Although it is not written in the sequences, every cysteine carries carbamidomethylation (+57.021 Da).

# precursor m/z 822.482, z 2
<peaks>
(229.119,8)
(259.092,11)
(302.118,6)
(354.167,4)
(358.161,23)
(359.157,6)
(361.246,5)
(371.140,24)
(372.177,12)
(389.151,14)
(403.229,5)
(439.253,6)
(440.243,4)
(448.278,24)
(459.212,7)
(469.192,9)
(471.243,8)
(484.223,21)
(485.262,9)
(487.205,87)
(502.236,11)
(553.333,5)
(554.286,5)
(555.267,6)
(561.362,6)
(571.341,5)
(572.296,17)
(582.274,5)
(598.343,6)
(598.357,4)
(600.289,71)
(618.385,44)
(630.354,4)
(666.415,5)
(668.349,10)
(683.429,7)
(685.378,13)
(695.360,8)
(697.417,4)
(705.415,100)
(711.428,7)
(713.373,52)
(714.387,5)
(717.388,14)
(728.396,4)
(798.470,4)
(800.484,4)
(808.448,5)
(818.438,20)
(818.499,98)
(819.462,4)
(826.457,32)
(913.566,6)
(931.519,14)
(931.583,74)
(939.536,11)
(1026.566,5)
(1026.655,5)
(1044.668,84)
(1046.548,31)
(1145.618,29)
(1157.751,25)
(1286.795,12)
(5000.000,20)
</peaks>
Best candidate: DLEEILLLSGLSLTK
Reliability: almost certain
Modifications: none; Formula: C74H130N16O25; Theoretical neutral mass: 1642.9393 Da; Cleavages seen: 11 of 14; Measured neutral mass: 1642.949 Da
Peak annotations:
705.415: y7
818.499: y8
487.205: b4
1044.668: y10
931.583: y9
600.289: b5
713.373: b6
618.385: y6
826.457: b7
1157.751: y11
448.278: y4
358.161: b3
572.296: a5
685.378: a6
1286.795: y12
372.177: internal-LEE
939.536: b8
259.092: internal-EE
485.262: internal-LEEI
469.192: b4-H2O
695.360: b6-H2O
229.119: b2
459.212: a4
561.362: y5
913.566: y9-H2O
582.274: b5-H2O
361.246: y3
808.448: b7-H2O
1026.566: b9
1026.655: y10-H2O
800.484: y8-H2O
354.167: internal-LEE-H2O

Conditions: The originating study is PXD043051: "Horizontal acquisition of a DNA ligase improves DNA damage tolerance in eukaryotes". The origin of the sample is Adineta vaga. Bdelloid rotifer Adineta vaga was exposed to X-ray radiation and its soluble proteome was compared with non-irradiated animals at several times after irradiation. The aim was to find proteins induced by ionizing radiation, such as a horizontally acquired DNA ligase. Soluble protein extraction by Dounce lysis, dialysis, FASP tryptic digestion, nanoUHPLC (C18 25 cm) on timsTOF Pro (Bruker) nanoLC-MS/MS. Enzyme: trypsin. Data acquired on timsTOF Pro.